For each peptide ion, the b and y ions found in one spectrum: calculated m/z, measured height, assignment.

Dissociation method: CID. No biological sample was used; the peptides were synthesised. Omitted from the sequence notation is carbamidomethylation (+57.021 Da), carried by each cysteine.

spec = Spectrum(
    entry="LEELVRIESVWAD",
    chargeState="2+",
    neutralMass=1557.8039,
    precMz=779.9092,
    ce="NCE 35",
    mz=[372.177, 391.161, 485.261, 490.230, 577.262, 584.329, 658.846, 677.872, 706.304, 713.390, 723.367, 740.430, 819.388, 853.514, 975.489, 982.557, 1069.589, 1074.558, 1168.657, 1316.684, 1354.737],
    i=[100, 3000, 200, 200, 1000, 500, 200, 3799, 400, 3601, 1000, 800, 300, 700, 700, 3101, 800, 300, 10000, 100, 600],
    ann=["b3", "y3", "b4", "y4", "y5", "b5", "y11++", "b11++", "y6", "b12++", "y12++", "b6", "y7", "b7", "y8", "b8", "b9", "y9", "b10", "y11", "b11"]
)

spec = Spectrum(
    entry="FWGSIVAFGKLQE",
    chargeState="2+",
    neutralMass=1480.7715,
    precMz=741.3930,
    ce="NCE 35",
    mz=[276.119, 334.155, 389.203, 391.176, 396.716, 446.250, 478.208, 517.298, 546.308, 547.295, 574.320, 574.819, 591.293, 603.837, 667.866, 690.361, 721.388, 761.398, 792.425, 891.493, 908.466, 965.488, 1004.578, 1091.609, 1093.583, 1148.631, 1206.667, 1334.726],
    i=[600, 500, 400, 300, 100, 200, 400, 1200, 200, 300, 5200, 2000, 1100, 900, 10000, 2500, 3701, 1400, 4399, 4800, 2500, 600, 700, 500, 1500, 1700, 3401, 500],
    ann=["y2", "b2", "y3", "b3", "y7++", "y8++", "b4", "y4", "y10++", "b10++", "y5", "y11++", "b5", "b11++", "b12++", "b6", "y6", "b7", "y7", "y8", "b8", "b9", "y9", "y10", "b10", "y11", "b11", "b12"]
)

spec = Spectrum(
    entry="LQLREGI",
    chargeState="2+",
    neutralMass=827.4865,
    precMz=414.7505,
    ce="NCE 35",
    mz=[132.102, 189.123, 242.150, 318.166, 349.203, 355.234, 358.208, 474.267, 511.335, 587.351, 640.378, 697.399, 715.410],
    i=[200, 100, 3899, 100, 1000, 500, 1200, 1300, 400, 10000, 200, 500, 800],
    ann=["y1", "y2", "b2", "y3", "b6++", "b3", "y6++", "y4", "b4", "y5", "b5", "b6", "y6"]
)

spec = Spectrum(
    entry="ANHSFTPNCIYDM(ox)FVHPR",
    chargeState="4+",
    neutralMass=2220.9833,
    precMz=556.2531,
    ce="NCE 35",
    mz=[272.172, 306.481, 329.651, 360.836, 378.177, 398.531, 401.705, 409.231, 410.178, 435.199, 451.874, 459.219, 489.888, 508.299, 515.214, 522.239, 540.750, 571.756, 597.292, 650.947, 653.288, 655.367, 658.294, 677.308, 679.642, 683.298, 710.801, 717.656, 734.329, 782.855, 784.319, 869.390, 1029.421],
    i=[400, 200, 200, 200, 200, 400, 400, 400, 200, 1100, 1000, 800, 300, 500, 1801, 10000, 7998, 1400, 4199, 100, 200, 200, 2700, 3000, 300, 100, 200, 300, 1400, 1500, 600, 300, 100],
    ann=["y2", "y7+++", "b6++", "y8+++", "b7++", "y9+++", "y6++", "y3", "b4", "b8++", "y10+++", "y7++", "y11+++", "y4", "b9++", "y12+++", "y8++", "b10++", "y9++", "b16+++", "b11++", "y5", "b6", "y10++", "y16+++", "b17+++", "b12++", "y17+++", "y11++", "y12++", "b13++", "b8", "b9"]
)

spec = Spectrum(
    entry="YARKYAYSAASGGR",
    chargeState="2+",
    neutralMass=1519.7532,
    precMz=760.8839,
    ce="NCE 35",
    mz=[232.140, 235.108, 289.162, 376.194, 391.209, 420.204, 447.231, 458.737, 502.253, 518.268, 519.304, 537.772, 565.783, 573.291, 605.300, 616.807, 643.834, 645.317, 673.828, 679.352, 682.367, 753.404, 768.363, 839.401, 916.468, 1002.464, 1003.500, 1074.537, 1130.559, 1145.574, 1232.606, 1289.627, 1346.649],
    i=[200, 400, 300, 500, 2100, 100, 500, 200, 600, 1000, 1500, 300, 800, 400, 2700, 400, 2100, 600, 500, 1100, 1801, 2700, 2500, 5698, 1300, 9502, 4500, 1100, 10000, 1700, 500, 200, 1500],
    ann=["y2", "b2", "y3", "y4", "b3", "y9++", "y5", "b7++", "b8++", "y6", "b4", "b9++", "y11++", "b10++", "y7", "b11++", "y12++", "b12++", "b13++", "y13++", "b5", "b6", "y8", "y9", "b7", "y10", "b8", "b9", "y11", "b10", "b11", "b12", "b13"]
)

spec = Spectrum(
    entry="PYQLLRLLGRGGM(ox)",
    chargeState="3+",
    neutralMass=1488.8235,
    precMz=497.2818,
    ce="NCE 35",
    mz=[261.123, 386.229, 389.182, 438.248, 442.771, 551.332, 606.303, 615.350, 696.893, 719.387, 884.535],
    i=[800, 800, 600, 400, 600, 1500, 1200, 10000, 5098, 300, 200],
    ann=["b2", "b6++", "b3", "y8++", "b7++", "y10++", "y6", "b5", "y12++", "y7", "b7"]
)

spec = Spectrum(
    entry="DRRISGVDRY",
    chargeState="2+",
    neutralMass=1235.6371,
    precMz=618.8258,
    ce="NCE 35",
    mz=[338.182, 392.725, 450.238, 483.262, 528.289, 552.278, 561.312, 609.299, 696.331, 784.442, 809.415, 899.469, 965.516],
    i=[4524, 238, 952, 476, 9521, 4761, 9048, 10000, 476, 476, 476, 1904, 238],
    ann=["y2", "b7++", "b8++", "y8++", "b9++", "y4", "y9++", "y5", "y6", "b7", "y7", "b8", "y8"]
)

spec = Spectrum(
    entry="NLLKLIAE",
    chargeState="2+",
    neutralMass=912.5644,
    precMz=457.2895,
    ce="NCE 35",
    mz=[148.060, 219.098, 228.134, 341.218, 383.763, 400.268, 445.266, 573.361, 582.397, 686.445, 695.481, 766.519],
    i=[800, 1600, 3101, 1500, 300, 400, 300, 2600, 100, 10000, 2100, 1400],
    ann=["y1", "y2", "b2", "b3", "b7++", "y7++", "y4", "y5", "b5", "y6", "b6", "b7"]
)

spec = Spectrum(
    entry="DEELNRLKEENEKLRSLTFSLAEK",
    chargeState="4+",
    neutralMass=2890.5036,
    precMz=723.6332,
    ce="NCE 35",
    mz=[245.077, 276.155, 347.193, 374.119, 379.177, 384.552, 398.216, 460.277, 487.203, 498.274, 507.959, 545.974, 547.309, 564.288, 576.325, 588.988, 601.246, 628.810, 632.002, 632.867, 674.700, 685.831, 694.377, 696.914, 699.703, 712.395, 733.385, 750.352, 757.348, 761.435, 764.429, 782.408, 795.425, 802.443, 811.419, 814.400, 818.457, 840.138, 849.113, 870.432, 872.792, 882.978, 908.509, 915.807, 926.166, 947.499, 948.992, 995.541, 998.527, 1011.547, 1049.050, 1068.089, 1099.574, 1127.569, 1151.642, 1173.108, 1216.624, 1256.612, 1259.703, 1264.726, 1273.167, 1308.685],
    i=[900, 300, 400, 800, 100, 100, 200, 200, 200, 200, 100, 400, 500, 900, 200, 700, 200, 900, 700, 1600, 1000, 2200, 700, 3101, 1200, 900, 300, 400, 900, 1400, 600, 1100, 800, 4299, 2500, 600, 2500, 2800, 2300, 2100, 3799, 10000, 300, 3501, 300, 4900, 2600, 500, 900, 1300, 100, 200, 200, 300, 300, 200, 400, 200, 100, 100, 200, 200],
    ann=["b2", "y2", "y3", "b3", "b6++", "y10+++", "y7++", "y4", "b4", "y9++", "y13+++", "y14+++", "y5", "b9++", "y10++", "y15+++", "b5", "b10++", "y16+++", "y11++", "y17+++", "b11++", "y6", "y12++", "b17+++", "y18+++", "b18+++", "b12++", "b6", "y13++", "y19+++", "b19+++", "y7", "y20+++", "b20+++", "b13++", "y14++", "y21+++", "b21+++", "b7", "b22+++", "y15++", "y8", "b23+++", "y23+++", "y16++", "b15++", "y9", "b8", "y17++", "b17++", "y18++", "b18++", "b9", "y10", "b19++", "b20++", "b10", "y21++", "y11", "b21++", "b22++"]
)

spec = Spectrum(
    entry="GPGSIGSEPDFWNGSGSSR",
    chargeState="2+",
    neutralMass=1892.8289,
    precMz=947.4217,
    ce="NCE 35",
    mz=[349.183, 406.204, 412.219, 493.237, 550.258, 605.268, 664.301, 685.315, 798.358, 841.874, 850.380, 870.385, 897.395, 918.911, 997.449, 1044.463, 1112.476, 1209.528, 1230.543, 1338.571, 1344.585, 1425.603, 1482.624, 1595.708, 1739.762],
    i=[200, 500, 300, 200, 900, 200, 1400, 800, 500, 100, 1500, 200, 1000, 300, 2400, 400, 200, 10000, 400, 1200, 300, 1000, 3201, 400, 100],
    ann=["y3", "y4", "b5", "y5", "y6", "y11++", "y7", "b8", "y15++", "y16++", "y8", "y17++", "b10", "y18++", "y9", "b11", "y10", "y11", "b12", "y12", "b13", "y13", "y14", "y15", "y17"]
)

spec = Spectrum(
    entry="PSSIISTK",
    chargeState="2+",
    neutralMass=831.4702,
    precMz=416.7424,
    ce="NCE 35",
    mz=[147.113, 185.092, 248.160, 272.124, 281.184, 324.700, 335.193, 368.216, 385.208, 448.277, 498.292, 561.361, 585.324, 648.393, 686.372, 735.425],
    i=[500, 2500, 500, 500, 100, 100, 2200, 500, 1100, 2600, 700, 1500, 500, 10000, 200, 8599],
    ann=["y1", "b2", "y2", "b3", "y5++", "y6++", "y3", "y7++", "b4", "y4", "b5", "y5", "b6", "y6", "b7", "y7"]
)

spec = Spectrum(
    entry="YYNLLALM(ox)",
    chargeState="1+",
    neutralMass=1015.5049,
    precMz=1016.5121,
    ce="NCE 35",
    mz=[350.174, 441.177, 463.258, 554.261, 576.343, 667.345, 690.385, 738.382, 851.466],
    i=[217, 435, 1087, 1305, 652, 4565, 870, 8696, 10000],
    ann=["y3", "b3", "y4", "b4", "y5", "b5", "y6", "b6", "b7"]
)

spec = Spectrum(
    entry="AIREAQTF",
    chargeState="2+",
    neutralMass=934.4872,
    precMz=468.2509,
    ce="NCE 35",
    mz=[166.086, 185.128, 267.134, 335.188, 341.230, 376.190, 385.711, 395.193, 432.732, 541.309, 595.272, 669.368, 751.373, 770.416],
    i=[3545, 633, 5317, 380, 1646, 380, 7217, 2913, 10000, 1646, 633, 7720, 1393, 6455],
    ann=["y1", "b2", "y2", "b6++", "b3", "y6++", "b7++", "y3", "y7++", "b5", "y5", "b6", "y6", "b7"]
)